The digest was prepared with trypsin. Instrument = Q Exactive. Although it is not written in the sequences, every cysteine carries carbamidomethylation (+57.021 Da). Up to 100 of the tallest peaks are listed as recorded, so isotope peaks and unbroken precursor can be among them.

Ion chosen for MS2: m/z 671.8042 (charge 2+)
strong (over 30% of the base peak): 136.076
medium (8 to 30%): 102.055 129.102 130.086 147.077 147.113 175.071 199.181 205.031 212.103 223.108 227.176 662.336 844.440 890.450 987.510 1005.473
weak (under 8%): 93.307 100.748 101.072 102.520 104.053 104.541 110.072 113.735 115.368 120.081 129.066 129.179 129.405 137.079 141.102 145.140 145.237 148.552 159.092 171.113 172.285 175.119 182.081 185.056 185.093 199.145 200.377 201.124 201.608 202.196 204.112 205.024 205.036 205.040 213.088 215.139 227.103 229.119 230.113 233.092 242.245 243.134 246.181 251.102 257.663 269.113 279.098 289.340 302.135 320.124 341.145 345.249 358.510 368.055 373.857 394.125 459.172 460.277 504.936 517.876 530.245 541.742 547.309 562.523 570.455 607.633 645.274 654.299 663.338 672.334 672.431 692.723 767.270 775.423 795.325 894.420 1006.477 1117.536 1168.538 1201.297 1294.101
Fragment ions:
129.102 → y_1-H2O
130.086 → y_1-NH3
136.076 → imm(Y)
137.079 → imm(Y) 13C
147.077 → a_2
147.113 → y_1
175.071 → b_2
199.145 → int VV
201.124 → int DL-CO
223.108 → int SY-CO
229.119 → int DL
233.092 → int SY-H2O
246.181 → y_2
251.102 → int SY
279.098 → int YD
302.135 → int SDV
320.124 → b_3-H2O
345.249 → y_3
394.125 → int YDD
459.172 → int DDLD
460.277 → y_4
547.309 → y_5
662.336 → y_6
663.338 → y_6 13C
775.423 → y_7
890.450 → y_8
1005.473 → y_9
1006.477 → y_9 13C
1168.538 → y_10
Match: SSYDDLDSDVVK (confidence 99%)
Mods: none
Theoretical neutral mass: 1341.5936 Da
Precursor mass error: +0.2 ppm
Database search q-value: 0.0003
Measured neutral mass: 1341.594 Da